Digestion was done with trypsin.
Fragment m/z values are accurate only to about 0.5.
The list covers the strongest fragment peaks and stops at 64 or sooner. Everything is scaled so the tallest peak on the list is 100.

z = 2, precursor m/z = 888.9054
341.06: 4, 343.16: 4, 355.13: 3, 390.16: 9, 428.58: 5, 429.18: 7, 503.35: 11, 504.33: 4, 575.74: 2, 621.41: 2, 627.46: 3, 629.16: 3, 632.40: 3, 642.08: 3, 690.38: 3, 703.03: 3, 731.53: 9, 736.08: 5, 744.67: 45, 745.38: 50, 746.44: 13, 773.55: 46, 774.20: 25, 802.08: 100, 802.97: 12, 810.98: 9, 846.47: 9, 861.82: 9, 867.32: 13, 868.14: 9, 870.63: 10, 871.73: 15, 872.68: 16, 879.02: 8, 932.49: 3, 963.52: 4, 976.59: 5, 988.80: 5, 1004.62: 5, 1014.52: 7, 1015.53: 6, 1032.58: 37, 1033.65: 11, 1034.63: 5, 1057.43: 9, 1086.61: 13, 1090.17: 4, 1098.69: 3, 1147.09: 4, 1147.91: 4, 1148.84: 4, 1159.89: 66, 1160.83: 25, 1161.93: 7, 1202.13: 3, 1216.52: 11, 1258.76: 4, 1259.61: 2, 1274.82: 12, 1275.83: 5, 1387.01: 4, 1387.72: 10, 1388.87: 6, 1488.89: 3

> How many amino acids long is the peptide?
Length: 14 residues.

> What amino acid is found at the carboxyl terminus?
R (arginine).

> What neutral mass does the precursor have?
Result 1775.796 Da; calc: (m/z − 1.00728) × 2.

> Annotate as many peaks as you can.
y3 (390.16), y4 (503.35), y6 (731.53), y7 (846.47), y8 (1032.58), y12^2 (744.67), y13^2 (802.08), b5 (632.40), b6 (745.38), b11 (1387.72), y8-H2O (1014.52), y10-H2O^2 (621.41), y4 M+1 (504.33), b6 M+1 (746.44), y8 M+1 (1033.65), b11 M+1 (1388.87)

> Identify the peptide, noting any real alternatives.
(+43.01)-MDPMNIWDDIITNR - probable

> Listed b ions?
b5, b6 and b11.

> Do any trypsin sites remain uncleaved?
No site was missed.

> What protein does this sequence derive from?
DNA-dependent protein kinase catalytic subunit (PRKDC, P78527, Homo sapiens), residues 3173 to 3186.

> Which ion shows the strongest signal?
m/z 802.08: y13^2, the last 13 residues (DPMNIWDDIITNR), charge 2+.